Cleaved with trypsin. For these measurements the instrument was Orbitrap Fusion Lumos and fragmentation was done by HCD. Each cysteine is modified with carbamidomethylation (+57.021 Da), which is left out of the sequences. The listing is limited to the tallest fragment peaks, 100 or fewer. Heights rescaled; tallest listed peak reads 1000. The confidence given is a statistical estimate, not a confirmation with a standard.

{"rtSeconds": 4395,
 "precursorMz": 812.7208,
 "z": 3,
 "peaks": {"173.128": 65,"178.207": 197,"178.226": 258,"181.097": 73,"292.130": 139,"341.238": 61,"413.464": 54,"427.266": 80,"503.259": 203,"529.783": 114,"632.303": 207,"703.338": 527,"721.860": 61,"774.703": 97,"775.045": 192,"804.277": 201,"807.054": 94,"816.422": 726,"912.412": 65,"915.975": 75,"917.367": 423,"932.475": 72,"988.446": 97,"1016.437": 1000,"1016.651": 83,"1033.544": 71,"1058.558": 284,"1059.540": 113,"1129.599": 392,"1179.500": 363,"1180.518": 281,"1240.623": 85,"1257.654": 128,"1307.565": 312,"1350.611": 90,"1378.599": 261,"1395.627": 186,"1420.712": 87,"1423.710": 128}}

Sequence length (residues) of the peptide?
It has 19 residues.

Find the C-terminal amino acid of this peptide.
Arginine, written R.

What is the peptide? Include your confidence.
[Acetyl]-MDDREDLVYQAK[GG]LAEQAER (confidence 99%)

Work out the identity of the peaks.
292.13 YQ internal, 427.27 AK[GG]L internal, 503.26 y4, 529.78 y8++, 632.30 y5, 703.34 y6, 804.28 b6, 816.42 y7, 917.37 b7, 988.45 a8, 1016.44 b8, 1058.56 y8, 1129.60 y9, 1179.50 b9, 1240.62 y10-NH3, 1257.65 y10, 1307.57 b10, 1378.60 b11, 1420.71 y11

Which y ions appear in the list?
y4, y5, y6, y7, y8, y9, y10 and y11.